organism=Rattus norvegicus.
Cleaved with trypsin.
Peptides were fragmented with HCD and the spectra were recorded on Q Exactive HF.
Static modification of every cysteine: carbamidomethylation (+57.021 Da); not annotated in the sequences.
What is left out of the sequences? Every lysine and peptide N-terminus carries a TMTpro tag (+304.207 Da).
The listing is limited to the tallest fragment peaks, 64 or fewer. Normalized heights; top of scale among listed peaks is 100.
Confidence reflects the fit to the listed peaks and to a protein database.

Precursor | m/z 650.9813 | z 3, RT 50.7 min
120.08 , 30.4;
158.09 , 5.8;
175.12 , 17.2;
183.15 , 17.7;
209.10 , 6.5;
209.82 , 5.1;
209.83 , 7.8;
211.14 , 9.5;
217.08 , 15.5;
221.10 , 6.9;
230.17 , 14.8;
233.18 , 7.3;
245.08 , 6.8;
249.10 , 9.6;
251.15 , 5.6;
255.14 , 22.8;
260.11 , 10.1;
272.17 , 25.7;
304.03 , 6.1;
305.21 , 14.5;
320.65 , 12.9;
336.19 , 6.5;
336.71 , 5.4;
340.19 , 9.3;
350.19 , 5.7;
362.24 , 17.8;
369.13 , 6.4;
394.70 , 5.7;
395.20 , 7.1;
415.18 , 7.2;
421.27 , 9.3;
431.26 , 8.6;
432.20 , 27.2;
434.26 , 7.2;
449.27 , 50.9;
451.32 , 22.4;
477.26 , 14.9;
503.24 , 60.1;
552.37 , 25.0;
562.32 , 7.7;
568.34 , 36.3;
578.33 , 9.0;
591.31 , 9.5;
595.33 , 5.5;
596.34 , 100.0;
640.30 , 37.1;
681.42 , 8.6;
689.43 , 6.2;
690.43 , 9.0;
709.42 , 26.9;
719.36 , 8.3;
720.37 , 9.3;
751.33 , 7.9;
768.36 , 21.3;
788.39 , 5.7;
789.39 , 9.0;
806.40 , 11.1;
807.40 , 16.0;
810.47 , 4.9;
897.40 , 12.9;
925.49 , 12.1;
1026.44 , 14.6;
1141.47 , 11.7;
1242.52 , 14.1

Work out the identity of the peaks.
175.12 is y1; 272.17 is y2; 432.20 is y3; 503.24 is y4; 640.30 is y5; 320.65 is y5++; 768.36 is y6; 897.40 is y7; 1026.44 is y8; 1141.47 is y9; 1242.52 is y10; 362.24 is b1; 449.27 is b2; 596.34 is b3; 709.42 is b4; 810.47 is b5; 925.49 is b6; 158.09 is y1-NH3; 255.14 is y2-NH3; 415.18 is y3-NH3; 751.33 is y6-NH3; 431.26 is b2-H2O; 578.33 is b3-H2O; 421.27 is a2; 568.34 is a3; 681.42 is a4; 209.10 is HA internal; 217.08 is TD internal; 245.08 is DE internal; 369.13 is HAC internal; 120.08 is imm(F); 305.21 is intact tag

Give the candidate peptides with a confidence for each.
GSFITDEEQHACPR
Probability correct: 99%

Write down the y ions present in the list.
y1, y2, y3, y4, y5, y6, y7, y8, y9 and y10.

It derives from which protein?
Alpha-methylacyl-CoA racemase (Amacr, P70473), residues 313 to 326.